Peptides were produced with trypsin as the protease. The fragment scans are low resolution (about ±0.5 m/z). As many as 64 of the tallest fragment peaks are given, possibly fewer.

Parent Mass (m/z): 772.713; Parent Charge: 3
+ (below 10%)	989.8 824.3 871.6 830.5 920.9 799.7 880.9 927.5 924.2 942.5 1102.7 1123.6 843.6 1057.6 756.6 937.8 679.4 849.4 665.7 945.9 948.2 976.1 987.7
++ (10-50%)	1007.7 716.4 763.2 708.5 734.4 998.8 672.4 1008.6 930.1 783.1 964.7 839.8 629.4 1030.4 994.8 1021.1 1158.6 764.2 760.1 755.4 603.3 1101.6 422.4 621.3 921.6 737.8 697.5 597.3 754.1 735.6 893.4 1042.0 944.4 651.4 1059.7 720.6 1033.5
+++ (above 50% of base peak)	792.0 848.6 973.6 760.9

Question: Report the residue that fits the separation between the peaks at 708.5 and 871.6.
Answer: The match is tyrosine (Y): gap 163.1, residue mass 163.1.

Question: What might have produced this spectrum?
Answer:
- GTVLSYLPVEVGDDYGTQTSSK (prob. 99%)

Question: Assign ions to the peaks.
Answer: [(422.4, "y4"), (651.4, "y6"), (708.5, "y7"), (871.6, "y8"), (1101.6, "y10"), (629.4, "y12^2"), (792.0, "y15^2"), (848.6, "y16^2"), (930.1, "y17^2"), (973.6, "y18^2"), (1030.4, "y19^2"), (621.3, "b6"), (734.4, "b7"), (1059.7, "b10"), (665.7, "b13^2"), (948.2, "b18^2"), (998.8, "b19^2"), (1042.0, "b20^2"), (603.3, "b6-H2O"), (716.4, "b7-H2O"), (1158.6, "b11 or y11"), (735.6, "b7 M+1"), (1102.7, "y10 M+1")]